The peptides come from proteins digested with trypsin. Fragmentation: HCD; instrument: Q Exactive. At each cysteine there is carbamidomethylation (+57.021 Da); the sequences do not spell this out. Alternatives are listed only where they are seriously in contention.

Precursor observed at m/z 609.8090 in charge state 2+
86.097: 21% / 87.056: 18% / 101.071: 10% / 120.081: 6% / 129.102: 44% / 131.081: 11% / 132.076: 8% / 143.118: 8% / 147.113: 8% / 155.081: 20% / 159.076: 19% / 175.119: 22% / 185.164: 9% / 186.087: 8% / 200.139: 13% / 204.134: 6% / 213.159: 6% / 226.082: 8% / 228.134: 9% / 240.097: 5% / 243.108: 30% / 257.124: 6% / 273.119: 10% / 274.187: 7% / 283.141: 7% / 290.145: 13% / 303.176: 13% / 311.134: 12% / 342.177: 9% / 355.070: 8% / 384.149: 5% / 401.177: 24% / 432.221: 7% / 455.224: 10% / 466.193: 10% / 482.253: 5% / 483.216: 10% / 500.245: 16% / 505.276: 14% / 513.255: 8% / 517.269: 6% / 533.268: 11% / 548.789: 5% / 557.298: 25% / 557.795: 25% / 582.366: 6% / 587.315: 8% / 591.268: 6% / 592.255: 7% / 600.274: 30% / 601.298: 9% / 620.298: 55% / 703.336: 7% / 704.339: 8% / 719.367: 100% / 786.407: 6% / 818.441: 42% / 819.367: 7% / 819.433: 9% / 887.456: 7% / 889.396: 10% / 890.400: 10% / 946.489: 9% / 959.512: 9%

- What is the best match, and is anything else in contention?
  1. SANQVVSTEQR (confident)

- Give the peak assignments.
  87.056 (Imm-N), 101.071 (Imm-Q), 131.081 (a2), 159.076 (b2), 175.119 (y1), 186.087 (int AN), 200.139 (int QV-CO), 228.134 (int QV), 243.108 (int NQ), 273.119 (b3), 303.176 (y2), 342.177 (int NQV), 384.149 (b4-NH3), 401.177 (b4), 432.221 (y3), 483.216 (b5-NH3), 500.245 (b5), 533.268 (y4), 601.298 (prec-NH3++), 620.298 (y5), 719.367 (y6), 818.441 (y7), 946.489 (y8)

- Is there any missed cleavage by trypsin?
  None were missed.

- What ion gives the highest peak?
  m/z 719.367 is labelled y6, which refers to the last 6 residues (VSTEQR), charge 1+.

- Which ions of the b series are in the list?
  b2, b3, b4 and b5.